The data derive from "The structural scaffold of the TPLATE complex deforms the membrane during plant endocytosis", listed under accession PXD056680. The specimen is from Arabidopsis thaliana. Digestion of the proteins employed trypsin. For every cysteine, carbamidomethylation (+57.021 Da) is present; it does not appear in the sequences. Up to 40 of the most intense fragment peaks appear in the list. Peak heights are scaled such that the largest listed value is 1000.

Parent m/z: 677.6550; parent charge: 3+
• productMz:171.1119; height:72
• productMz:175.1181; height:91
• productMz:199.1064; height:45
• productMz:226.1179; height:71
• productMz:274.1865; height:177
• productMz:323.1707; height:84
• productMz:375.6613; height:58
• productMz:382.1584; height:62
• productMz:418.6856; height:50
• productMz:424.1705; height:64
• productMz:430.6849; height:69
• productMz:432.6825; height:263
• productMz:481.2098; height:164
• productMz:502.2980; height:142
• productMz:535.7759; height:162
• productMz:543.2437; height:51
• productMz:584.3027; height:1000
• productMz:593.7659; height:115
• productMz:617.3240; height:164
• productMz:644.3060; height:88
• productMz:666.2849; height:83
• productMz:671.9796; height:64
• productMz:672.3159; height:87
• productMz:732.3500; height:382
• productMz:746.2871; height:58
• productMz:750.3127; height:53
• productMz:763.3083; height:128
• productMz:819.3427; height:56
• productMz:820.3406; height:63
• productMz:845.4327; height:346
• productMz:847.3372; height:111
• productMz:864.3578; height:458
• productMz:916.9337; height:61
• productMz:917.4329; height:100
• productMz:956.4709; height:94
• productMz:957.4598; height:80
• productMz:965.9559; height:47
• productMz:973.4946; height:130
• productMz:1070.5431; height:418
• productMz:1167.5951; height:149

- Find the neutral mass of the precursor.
  (m/z − 1.00728) × 3 = 2029.943 Da.

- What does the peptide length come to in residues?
  The peptide is 18 residues long.

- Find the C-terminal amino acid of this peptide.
  R, that is, arginine.

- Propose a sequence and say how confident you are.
  TPGNDHQNPPQIDDVEVR, almost certain, 99%

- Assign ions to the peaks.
  171.1119 is a(2) | 175.1181 is y(1) | 199.1064 is b(2) | 226.1179 is internal PQ | 274.1865 is y(2) | 323.1707 is internal PPQ | 375.6613 is b(7)^2 | 424.1705 is b(8)-NH3^2 | 432.6825 is b(8)^2 | 481.2098 is b(9)^2 | 502.2980 is y(4) | 535.7759 is y(9)^2 | 584.3027 is y(10)^2 | 593.7659 is b(11)^2 | 617.3240 is y(5) | 671.9796 is parent-NH3^3 | 672.3159 is parent-NH3^3 isotope | 732.3500 is y(6) | 750.3127 is b(7) | 845.4327 is y(7) | 847.3372 is b(8)-NH3 | 864.3578 is b(8) | 916.9337 is y(16)^2 | 917.4329 is y(16)^2 isotope | 956.4709 is y(8)-NH3 | 973.4946 is y(8) | 1070.5431 is y(9) | 1167.5951 is y(10)

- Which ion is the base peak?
  m/z 584.3027 is due to y(10)^2, that is, the last 10 residues (PPQIDDVEVR), charge 2+.

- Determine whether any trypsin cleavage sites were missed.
  The peptide contains none.

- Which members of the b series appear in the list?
  b2, b7, b8, b9 and b11.